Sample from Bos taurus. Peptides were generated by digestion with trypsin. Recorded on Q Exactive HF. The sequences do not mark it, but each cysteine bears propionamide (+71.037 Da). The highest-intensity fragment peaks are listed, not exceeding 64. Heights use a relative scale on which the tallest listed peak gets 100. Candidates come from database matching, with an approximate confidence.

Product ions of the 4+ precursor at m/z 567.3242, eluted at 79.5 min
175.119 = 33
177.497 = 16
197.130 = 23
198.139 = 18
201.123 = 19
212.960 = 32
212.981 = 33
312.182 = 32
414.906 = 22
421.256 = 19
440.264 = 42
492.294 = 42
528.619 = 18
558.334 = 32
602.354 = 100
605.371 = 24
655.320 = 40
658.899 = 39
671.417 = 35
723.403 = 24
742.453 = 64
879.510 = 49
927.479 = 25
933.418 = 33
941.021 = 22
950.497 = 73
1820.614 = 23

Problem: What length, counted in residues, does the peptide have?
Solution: 22 residues long.

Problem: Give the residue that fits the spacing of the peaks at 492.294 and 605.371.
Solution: The interval measures 113.077 and matches leucine or isoleucine (L/I), residue mass 113.084.

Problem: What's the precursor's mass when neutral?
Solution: That works out to 2265.268 Da: (m/z − 1.00728) × 4.

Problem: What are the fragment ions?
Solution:
y12²⁺ 602.354
b9 950.497
y7 742.453
y8 879.510
y8²⁺ 440.264
b5 492.294
y13²⁺ 658.899
y6 671.417
y1 175.119
y5 558.334
y14²⁺ 723.403
b6 605.371
internal PV 197.130
b4 421.256
internal LS 201.123

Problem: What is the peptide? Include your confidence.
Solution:
- LVHAALSEELAGPVHALAIQAR	99%

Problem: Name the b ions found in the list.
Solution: b4, b5, b6 and b9.

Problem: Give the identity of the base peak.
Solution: The annotation at m/z 602.354 is y12²⁺, which stands for the last 12 residues (AGPVHALAIQAR), charge 2+.

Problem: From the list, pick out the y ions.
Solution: y1, y5, y6, y7, y8, y12, y13 and y14.

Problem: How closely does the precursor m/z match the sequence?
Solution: We calculate m/z 567.3221, so the error is +3.7 ppm.